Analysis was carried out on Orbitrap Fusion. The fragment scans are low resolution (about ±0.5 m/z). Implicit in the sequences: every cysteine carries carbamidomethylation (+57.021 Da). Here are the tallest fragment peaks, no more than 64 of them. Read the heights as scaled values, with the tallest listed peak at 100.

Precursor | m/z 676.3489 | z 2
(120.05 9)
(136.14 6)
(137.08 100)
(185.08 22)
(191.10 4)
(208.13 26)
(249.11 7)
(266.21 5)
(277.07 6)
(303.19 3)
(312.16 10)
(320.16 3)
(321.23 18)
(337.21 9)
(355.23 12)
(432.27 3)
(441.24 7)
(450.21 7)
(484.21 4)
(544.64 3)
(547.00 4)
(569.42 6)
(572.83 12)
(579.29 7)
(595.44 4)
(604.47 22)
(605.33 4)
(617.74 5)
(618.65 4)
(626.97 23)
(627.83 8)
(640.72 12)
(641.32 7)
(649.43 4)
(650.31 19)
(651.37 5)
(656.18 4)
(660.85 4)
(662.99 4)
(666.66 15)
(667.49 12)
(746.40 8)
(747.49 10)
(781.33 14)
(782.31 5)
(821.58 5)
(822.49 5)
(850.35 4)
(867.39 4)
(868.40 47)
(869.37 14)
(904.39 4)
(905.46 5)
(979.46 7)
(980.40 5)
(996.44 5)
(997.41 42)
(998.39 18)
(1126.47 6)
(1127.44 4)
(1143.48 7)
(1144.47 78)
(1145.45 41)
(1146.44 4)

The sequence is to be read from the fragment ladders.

Precursor m/z = 676.3489, charge = 2+, neutral mass = 1350.683 Da.

Reading from the C-terminal end, the y series starts at water plus a proton (19.018):
y ion 185.08: +166.06 = unidentified residues
y ion 321.23: +136.15 = unidentified residues
y ion 450.21: +128.98 = E
y ion 579.29: +129.08 = E
y ion 650.31: +71.02 = A
y ion 781.33: +131.02 = M
y ion 868.40: +87.07 = S
y ion 997.41: +129.01 = E
y ion 1144.47: +147.06 = F
From the final y ion to the whole peptide (MH+): 207.22 = unidentified residues

b series, reading in from the N-terminus, initial value a proton (1.007):
b ion 208.13: +207.12 = unidentified residues
b ion 355.23: +147.10 = F
b ion 484.21: +128.98 = E

Together the steps give {207.12}FESMAEE{136.15}{166.06}, with each open stretch written as its mass.

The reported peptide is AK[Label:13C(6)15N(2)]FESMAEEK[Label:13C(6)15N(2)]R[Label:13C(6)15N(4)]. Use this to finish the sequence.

AK[Label:13C(6)15N(2)] accounts for the 207.12 gap (calc. 207.146).
K[Label:13C(6)15N(2)] accounts for the 136.15 gap (calc. 136.109).
R[Label:13C(6)15N(4)] accounts for the 166.06 gap (calc. 166.109).
The whole peptide comes to 1350.681 Da, against 1350.683 measured.

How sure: 0.99
Fragment annotation: y1 185.08 | y2 321.23 | y3 450.21 | y4 579.29 | y5 650.31 | y6 781.33 | y7 868.40 | y8 997.41 | y9 1144.47 | y9++ 572.83 | y10++ 640.72 | b2 208.13 | b3 355.23 | b4 484.21 | y2-H2O 303.19 | y3-H2O 432.27 | y7-H2O 850.35 | y8-H2O 979.46 | y9-H2O 1126.47 | b2-NH3 191.10 | b3-H2O 337.21 | imm. F 120.05 | y5 iso1 651.37 | y6 iso1 782.31 | y7 iso1 869.37 | y8 iso1 998.39 | y9 iso1 1145.45